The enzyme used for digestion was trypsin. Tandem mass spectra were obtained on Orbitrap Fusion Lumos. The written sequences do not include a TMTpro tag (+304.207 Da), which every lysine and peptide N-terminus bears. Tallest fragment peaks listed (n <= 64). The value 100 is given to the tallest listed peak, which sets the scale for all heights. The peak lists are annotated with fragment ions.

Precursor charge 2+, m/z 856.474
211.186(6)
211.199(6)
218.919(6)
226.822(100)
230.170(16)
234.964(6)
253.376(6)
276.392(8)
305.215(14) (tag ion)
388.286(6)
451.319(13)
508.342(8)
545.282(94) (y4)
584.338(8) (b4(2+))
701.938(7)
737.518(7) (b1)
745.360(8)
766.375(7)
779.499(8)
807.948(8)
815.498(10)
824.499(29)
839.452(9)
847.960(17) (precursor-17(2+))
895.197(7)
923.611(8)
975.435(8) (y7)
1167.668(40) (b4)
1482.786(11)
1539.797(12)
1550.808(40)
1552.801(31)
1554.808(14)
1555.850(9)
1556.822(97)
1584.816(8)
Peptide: KWEDSPWR
Confidence: favoured